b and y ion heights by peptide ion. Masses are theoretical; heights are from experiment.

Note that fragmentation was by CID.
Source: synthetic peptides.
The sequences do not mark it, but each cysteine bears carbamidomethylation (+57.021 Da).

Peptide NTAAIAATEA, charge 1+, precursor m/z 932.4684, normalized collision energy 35
BEGIN PEAKS
> Mz 471.256; i 10; id b5
> Mz 542.293; i 14; id b6
> Mz 575.304; i 5; id y6
> Mz 613.330; i 19; id b7
> Mz 646.341; i 2; id y7
> Mz 714.378; i 40; id b8
> Mz 843.421; i 100; id b9
END PEAKS

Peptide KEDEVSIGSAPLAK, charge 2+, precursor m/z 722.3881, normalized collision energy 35
BEGIN PEAKS
> Mz 218.150; i 3; id y2
> Mz 258.145; i 7; id b2
> Mz 331.234; i 2; id y3
> Mz 373.172; i 12; id b3
> Mz 422.250; i 2; id y9^2
> Mz 428.287; i 42; id y4
> Mz 429.714; i 8; id b8^2
> Mz 473.230; i 3; id b9^2
> Mz 499.324; i 13; id y5
> Mz 502.214; i 8; id b4
> Mz 508.748; i 2; id b10^2
> Mz 557.275; i 4; id b11^2
> Mz 586.356; i 14; id y6
> Mz 601.283; i 29; id b5
> Mz 613.817; i 2; id b12^2
> Mz 643.377; i 92; id y7
> Mz 649.335; i 4; id b13^2
> Mz 658.341; i 2; id y13^2
> Mz 688.315; i 9; id b6
> Mz 756.461; i 28; id y8
> Mz 801.399; i 36; id b7
> Mz 843.493; i 100; id y9
> Mz 858.420; i 6; id b8
> Mz 942.562; i 36; id y10
> Mz 945.452; i 7; id b9
> Mz 1016.490; i 35; id b10
> Mz 1071.604; i 25; id y11
> Mz 1113.542; i 1; id b11
> Mz 1186.631; i 34; id y12
> Mz 1226.626; i 13; id b12
> Mz 1297.663; i 22; id b13
> Mz 1315.674; i 40; id y13
END PEAKS

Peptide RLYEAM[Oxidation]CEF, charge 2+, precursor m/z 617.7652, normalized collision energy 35
BEGIN PEAKS
> Mz 270.192; i 3; id b2
> Mz 295.129; i 3; id y2
> Mz 390.689; i 5; id b6^2
> Mz 433.256; i 15; id b3
> Mz 455.159; i 24; id y3
> Mz 470.704; i 10; id b7^2
> Mz 535.226; i 100; id b8^2
> Mz 562.298; i 23; id b4
> Mz 602.195; i 13; id y4
> Mz 633.336; i 20; id b5
> Mz 673.232; i 13; id y5
> Mz 780.371; i 42; id b6
> Mz 802.275; i 8; id y6
> Mz 940.402; i 17; id b7
> Mz 965.338; i 4; id y7
> Mz 1069.444; i 32; id b8
END PEAKS

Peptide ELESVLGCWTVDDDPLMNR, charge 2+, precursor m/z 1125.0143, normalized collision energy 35
BEGIN PEAKS
> Mz 372.177; i 1; id b3
> Mz 420.202; i 7; id y3
> Mz 533.286; i 2; id y4
> Mz 558.277; i 8; id b5
> Mz 630.339; i 61; id y5
> Mz 671.361; i 9; id b6
> Mz 728.383; i 5; id b7
> Mz 745.366; i 21; id y6
> Mz 789.837; i 2; id y13^2
> Mz 846.379; i 5; id y14^2
> Mz 860.393; i 17; id y7
> Mz 888.413; i 7; id b8
> Mz 895.914; i 4; id y15^2
> Mz 939.430; i 15; id y16^2
> Mz 975.420; i 100; id y8
> Mz 1003.951; i 10; id y17^2
> Mz 1074.492; i 42; id b9
> Mz 1175.540; i 63; id b10
> Mz 1274.609; i 16; id b11
> Mz 1361.615; i 40; id y11
> Mz 1389.635; i 8; id b12
> Mz 1504.662; i 10; id b13
> Mz 1521.646; i 16; id y12
> Mz 1578.667; i 82; id y13
> Mz 1619.689; i 29; id b14
> Mz 1691.752; i 35; id y14
> Mz 1716.742; i 1; id b15
> Mz 1790.820; i 2; id y15
> Mz 1829.826; i 4; id b16
> Mz 1877.852; i 2; id y16
> Mz 1960.867; i 7; id b17
END PEAKS

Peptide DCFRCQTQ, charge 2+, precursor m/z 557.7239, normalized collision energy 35
BEGIN PEAKS
> Mz 248.124; i 31; id y2
> Mz 276.065; i 25; id b2
> Mz 376.183; i 3; id y3
> Mz 420.195; i 2; id y6^2
> Mz 423.133; i 8; id b3
> Mz 434.165; i 2; id b6^2
> Mz 484.689; i 49; id b7^2
> Mz 500.210; i 8; id y7^2
> Mz 536.213; i 22; id y4
> Mz 579.234; i 33; id b4
> Mz 692.314; i 30; id y5
> Mz 739.265; i 14; id b5
> Mz 839.383; i 51; id y6
> Mz 867.324; i 71; id b6
> Mz 968.371; i 100; id b7
END PEAKS

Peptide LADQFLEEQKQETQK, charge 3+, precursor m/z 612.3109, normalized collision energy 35
BEGIN PEAKS
> Mz 185.128; i 2; id b2
> Mz 300.155; i 2; id b3
> Mz 428.214; i 2; id b4
> Mz 445.241; i 1; id y7^2
> Mz 509.762; i 3; id y8^2
> Mz 574.283; i 5; id y9^2
> Mz 575.282; i 3; id b5
> Mz 630.825; i 10; id y10^2
> Mz 633.320; i 1; id y5
> Mz 665.836; i 2; id b11^2
> Mz 704.359; i 17; id y11^2
> Mz 768.389; i 10; id y12^2
> Mz 817.409; i 7; id b7
> Mz 825.902; i 100; id y13^2
> Mz 861.421; i 29; id y14^2
END PEAKS

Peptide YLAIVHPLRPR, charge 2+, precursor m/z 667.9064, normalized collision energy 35
BEGIN PEAKS
> Mz 272.172; i 18; id y2
> Mz 277.155; i 26; id b2
> Mz 319.708; i 4; id y5^2
> Mz 348.192; i 43; id b3
> Mz 349.205; i 6; id b6^2
> Mz 388.238; i 13; id y6^2
> Mz 397.732; i 4; id b7^2
> Mz 428.273; i 4; id y3
> Mz 437.772; i 12; id y7^2
> Mz 461.276; i 18; id b4
> Mz 494.314; i 11; id y8^2
> Mz 529.833; i 26; id y9^2
> Mz 532.324; i 9; id b9^2
> Mz 541.357; i 3; id y4
> Mz 560.344; i 10; id b5
> Mz 580.851; i 2; id b10^2
> Mz 586.375; i 7; id y10^2
> Mz 638.410; i 100; id y5
> Mz 697.403; i 37; id b6
> Mz 775.469; i 59; id y6
> Mz 794.456; i 1; id b7
> Mz 874.537; i 27; id y7
> Mz 907.540; i 3; id b8
> Mz 987.621; i 4; id y8
> Mz 1058.658; i 6; id y9
> Mz 1063.641; i 24; id b9
> Mz 1160.694; i 4; id b10
END PEAKS